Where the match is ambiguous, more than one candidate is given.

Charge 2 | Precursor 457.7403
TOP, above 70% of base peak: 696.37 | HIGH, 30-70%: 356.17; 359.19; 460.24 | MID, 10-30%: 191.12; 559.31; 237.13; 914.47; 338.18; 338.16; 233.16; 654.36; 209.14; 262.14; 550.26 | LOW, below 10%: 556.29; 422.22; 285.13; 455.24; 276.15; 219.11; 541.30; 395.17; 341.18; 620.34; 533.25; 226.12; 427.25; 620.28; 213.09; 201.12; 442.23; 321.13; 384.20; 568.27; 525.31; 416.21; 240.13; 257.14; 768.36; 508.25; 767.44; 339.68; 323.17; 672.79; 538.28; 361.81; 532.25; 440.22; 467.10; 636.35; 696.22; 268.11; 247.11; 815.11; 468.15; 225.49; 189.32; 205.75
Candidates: {"AFHVTPDK": "99%"}
Molecular formula: C42H63N11O12 | Calculated monoisotopic mass: 913.4658 Da | Precursor mass error: +0.3 ppm | Backbone bonds with an ion: 7 of 7 | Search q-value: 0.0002 | From protein: Serine hydroxymethyltransferase, cytosolic (SHM2, P37291) | Protein's organism: Saccharomyces cerevisiae | Measured neutral mass: 913.466 Da | Residues the ladder does not order: none
Identified fragments: 696.37 (y6), 356.17 (b3), 359.19 (y3), 460.24 (y4), 191.12 (a2), 559.31 (y5), 237.13 (internal HV), 914.47 (prec), 338.18 (internal HVT), 338.16 (b3-18), 209.14 (internal HV-28), 262.14 (y2), 556.29 (b5), 422.22 (y7(2+)), 285.13 (internal FH), 455.24 (b4), 219.11 (b2), 541.30 (y5-18), 341.18 (y3-18), 427.25 (a4), 213.09 (internal PD), 201.12 (internal VT), 442.23 (y4-18), 384.20 (internal FHV), 257.14 (internal FH-28), 768.36 (b7), 339.68 (y6-18(2+)), 538.28 (b5-18)

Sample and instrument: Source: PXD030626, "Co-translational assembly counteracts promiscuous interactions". Taxon: Saccharomyces cerevisiae. The sample was digested using trypsin. Acquired on Orbitrap Fusion Lumos. The software merged each recognised isotope cluster into one peak at charge 1.